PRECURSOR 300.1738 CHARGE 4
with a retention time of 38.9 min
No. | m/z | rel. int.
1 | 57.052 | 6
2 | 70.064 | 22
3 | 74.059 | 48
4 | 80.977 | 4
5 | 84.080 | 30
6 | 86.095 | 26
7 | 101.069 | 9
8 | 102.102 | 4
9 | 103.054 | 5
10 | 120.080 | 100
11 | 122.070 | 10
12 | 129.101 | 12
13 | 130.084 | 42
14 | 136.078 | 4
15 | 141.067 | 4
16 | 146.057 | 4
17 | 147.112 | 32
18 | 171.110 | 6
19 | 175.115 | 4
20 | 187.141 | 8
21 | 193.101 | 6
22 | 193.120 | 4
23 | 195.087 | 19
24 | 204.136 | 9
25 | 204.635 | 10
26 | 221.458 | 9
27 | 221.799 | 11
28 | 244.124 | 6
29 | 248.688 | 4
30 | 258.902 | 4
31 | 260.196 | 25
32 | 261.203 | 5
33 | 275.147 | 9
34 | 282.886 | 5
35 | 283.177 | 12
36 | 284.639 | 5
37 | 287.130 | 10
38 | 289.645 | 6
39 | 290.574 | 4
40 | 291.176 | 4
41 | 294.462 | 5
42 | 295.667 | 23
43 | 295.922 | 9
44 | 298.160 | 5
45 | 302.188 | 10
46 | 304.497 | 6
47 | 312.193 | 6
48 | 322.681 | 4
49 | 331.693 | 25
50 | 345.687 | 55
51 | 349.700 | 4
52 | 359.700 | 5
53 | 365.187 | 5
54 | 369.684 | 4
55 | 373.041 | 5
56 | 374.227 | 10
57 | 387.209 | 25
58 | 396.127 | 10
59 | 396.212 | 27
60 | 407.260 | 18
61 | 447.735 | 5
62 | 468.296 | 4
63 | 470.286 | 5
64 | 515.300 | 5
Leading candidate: GHERPLTFLK
Probability: 99%
Calculated mass: 1196.6666 Da | Explained intensity: 65% | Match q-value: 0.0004 | Protein match: Eukaryotic translation initiation factor 3 subunit I (L484_004610, W9SJS4) | Measured neutral mass: 1196.666 Da | Residues whose order the peaks leave open: G1-H2, E3-P5
Ion assignments: 70.064 is immonium P; 74.059 is y1^2; 84.080 is immonium K-NH3; 86.095 is immonium L/I; 120.080 is immonium F; 129.101 is y1-H2O; 130.084 is y1-NH3; 147.112 is y1; 193.101 is b5^3; 195.087 is b2; 204.136 is y3^2; 260.196 is y2; 295.667 is prec-H2O^4; 295.922 is prec-NH3^4; 312.193 is int(PLT); 345.687 is b6^2; 387.209 is b7-H2O^2; 396.212 is b7^2; 407.260 is y3

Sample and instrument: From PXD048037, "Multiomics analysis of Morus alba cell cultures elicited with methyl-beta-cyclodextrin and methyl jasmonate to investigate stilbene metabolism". The sample was sourced from Morus alba. Recorded for this sample: material: suspension culture cells; extract: total protein, phenol extraction, tryptic digest. The proteins had been digested by trypsin. Instrument: 6550 iFunnel Q-TOF LC/MS, CID.